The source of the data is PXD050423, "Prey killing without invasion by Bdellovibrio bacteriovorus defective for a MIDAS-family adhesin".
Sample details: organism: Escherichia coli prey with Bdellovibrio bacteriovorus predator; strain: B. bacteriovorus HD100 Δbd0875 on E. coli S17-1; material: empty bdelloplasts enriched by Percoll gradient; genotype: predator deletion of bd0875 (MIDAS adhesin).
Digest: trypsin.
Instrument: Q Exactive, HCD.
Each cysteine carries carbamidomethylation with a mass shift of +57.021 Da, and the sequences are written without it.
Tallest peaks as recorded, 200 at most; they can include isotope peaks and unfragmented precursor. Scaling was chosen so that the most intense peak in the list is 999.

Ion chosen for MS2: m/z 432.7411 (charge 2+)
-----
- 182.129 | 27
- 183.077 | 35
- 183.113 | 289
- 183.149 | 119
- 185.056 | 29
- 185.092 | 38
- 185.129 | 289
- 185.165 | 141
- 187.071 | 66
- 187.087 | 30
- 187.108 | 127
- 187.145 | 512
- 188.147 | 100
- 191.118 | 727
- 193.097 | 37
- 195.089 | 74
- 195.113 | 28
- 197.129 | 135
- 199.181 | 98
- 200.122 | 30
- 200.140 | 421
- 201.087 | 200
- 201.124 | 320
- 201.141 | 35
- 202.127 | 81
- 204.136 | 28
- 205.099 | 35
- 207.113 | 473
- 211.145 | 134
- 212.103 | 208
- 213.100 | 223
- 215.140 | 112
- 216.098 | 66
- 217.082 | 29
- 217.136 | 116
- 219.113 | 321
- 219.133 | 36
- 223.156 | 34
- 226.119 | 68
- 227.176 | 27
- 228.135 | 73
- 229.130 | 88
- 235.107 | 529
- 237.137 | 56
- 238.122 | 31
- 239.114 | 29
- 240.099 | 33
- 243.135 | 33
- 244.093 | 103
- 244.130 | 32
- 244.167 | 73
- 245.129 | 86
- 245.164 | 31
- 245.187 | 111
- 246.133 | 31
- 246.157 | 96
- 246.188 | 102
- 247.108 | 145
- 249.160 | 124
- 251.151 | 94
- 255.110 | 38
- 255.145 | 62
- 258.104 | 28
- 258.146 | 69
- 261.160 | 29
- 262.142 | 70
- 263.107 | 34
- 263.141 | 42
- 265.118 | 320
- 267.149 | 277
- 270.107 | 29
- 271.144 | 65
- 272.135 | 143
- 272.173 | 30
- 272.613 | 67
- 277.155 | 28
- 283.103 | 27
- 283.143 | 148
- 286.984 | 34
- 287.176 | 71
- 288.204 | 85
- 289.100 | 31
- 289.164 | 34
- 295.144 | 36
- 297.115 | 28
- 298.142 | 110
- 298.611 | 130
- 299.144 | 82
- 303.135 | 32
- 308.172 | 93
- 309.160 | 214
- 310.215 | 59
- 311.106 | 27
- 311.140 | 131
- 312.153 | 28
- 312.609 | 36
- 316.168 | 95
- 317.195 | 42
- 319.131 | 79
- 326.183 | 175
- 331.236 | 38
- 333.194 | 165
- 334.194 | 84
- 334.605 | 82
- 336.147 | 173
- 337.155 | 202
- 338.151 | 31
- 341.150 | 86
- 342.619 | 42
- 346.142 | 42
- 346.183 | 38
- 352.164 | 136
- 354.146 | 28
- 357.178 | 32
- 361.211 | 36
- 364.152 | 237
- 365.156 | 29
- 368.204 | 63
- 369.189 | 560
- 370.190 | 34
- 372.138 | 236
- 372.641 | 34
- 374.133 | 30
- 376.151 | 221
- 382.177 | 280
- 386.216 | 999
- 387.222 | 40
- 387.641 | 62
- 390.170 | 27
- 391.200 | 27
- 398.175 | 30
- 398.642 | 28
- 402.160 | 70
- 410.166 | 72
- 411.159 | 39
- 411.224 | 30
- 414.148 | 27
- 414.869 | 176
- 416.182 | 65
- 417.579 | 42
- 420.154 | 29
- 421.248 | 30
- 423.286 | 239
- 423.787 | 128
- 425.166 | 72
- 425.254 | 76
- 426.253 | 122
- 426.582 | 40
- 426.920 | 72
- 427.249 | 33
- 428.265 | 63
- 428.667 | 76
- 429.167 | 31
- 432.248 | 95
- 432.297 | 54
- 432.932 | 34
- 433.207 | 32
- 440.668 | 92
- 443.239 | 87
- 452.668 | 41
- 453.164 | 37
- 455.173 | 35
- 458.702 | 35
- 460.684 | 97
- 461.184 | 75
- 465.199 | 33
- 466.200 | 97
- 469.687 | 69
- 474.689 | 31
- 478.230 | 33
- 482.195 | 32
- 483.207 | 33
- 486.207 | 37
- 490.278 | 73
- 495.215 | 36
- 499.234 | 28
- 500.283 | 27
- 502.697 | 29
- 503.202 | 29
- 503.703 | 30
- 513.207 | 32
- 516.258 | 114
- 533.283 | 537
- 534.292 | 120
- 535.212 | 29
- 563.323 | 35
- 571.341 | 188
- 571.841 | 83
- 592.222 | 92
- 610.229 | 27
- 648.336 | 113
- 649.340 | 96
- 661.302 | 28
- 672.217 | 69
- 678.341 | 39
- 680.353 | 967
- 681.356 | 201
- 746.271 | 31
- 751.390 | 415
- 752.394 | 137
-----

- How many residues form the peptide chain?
  7 residues long.

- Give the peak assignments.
  289.164 (y2), 386.216 (y3), 533.283 (y4), 267.149 (y4^2), 680.353 (y5), 751.390 (y6), 185.129 (b2), 272.135 (y2-17), 368.204 (y3-18), 369.189 (y3-17), 516.258 (y4-17), 370.190 (y3-17 M+1), 387.222 (y3 M+1), 681.356 (y5 M+1), 752.394 (y6 M+1)

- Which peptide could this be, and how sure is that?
  LAFFPNR
Chance of being right: 95%